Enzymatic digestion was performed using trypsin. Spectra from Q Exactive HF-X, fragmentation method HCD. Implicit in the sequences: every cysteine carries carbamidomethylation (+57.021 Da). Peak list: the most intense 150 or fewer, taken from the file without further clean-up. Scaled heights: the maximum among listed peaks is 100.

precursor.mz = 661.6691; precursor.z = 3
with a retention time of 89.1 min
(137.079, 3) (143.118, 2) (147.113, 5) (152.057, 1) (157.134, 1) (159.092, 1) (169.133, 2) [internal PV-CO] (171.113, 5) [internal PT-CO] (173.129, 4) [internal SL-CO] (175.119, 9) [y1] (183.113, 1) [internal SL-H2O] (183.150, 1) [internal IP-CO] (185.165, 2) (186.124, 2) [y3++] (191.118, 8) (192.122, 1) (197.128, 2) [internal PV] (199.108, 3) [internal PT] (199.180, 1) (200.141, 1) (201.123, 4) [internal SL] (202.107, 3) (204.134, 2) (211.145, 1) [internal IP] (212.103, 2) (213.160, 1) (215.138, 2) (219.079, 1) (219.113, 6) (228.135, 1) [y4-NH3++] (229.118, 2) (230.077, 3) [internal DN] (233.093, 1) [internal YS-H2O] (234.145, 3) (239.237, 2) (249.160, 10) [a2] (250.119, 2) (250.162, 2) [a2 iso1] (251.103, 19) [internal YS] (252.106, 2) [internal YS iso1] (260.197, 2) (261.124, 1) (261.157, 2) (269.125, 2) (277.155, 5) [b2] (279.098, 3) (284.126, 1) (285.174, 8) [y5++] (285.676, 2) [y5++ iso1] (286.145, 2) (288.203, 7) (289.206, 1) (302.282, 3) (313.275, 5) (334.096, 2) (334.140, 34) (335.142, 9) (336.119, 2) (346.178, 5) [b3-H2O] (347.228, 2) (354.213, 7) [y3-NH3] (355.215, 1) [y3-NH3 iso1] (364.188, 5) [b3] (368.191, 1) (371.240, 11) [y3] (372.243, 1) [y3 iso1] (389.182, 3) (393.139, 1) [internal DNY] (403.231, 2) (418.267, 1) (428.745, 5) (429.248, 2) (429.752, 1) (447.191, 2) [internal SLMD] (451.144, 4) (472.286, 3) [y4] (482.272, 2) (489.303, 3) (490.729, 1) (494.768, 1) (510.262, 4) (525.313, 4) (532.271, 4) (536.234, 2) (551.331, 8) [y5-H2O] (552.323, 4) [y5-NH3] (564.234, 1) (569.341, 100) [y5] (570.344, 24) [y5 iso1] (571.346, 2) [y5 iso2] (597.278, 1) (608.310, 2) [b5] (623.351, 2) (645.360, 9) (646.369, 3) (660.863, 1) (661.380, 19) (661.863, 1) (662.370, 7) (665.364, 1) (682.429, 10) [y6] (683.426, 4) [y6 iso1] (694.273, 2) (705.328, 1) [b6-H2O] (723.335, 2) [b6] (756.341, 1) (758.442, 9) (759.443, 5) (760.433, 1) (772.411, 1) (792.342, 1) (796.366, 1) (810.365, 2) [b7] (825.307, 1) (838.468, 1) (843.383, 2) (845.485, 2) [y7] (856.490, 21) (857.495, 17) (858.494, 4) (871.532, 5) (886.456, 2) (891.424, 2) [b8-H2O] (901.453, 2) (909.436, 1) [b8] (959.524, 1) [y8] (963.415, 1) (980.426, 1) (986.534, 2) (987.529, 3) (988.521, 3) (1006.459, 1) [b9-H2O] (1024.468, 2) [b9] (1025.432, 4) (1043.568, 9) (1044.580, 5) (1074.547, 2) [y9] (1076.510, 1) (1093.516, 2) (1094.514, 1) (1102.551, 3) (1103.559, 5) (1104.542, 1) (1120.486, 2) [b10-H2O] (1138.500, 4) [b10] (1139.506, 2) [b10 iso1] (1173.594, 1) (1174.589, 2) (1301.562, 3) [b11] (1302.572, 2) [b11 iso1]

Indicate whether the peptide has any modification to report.
Nope.

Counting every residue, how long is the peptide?
A total of 17 residues.

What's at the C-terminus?
Arginine [R].

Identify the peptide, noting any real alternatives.
IYSLMDSVDNYIPTPVR
Reliability: confident, 99%

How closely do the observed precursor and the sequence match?
The deviation from the calculated m/z of 661.6679 is +1.8 ppm.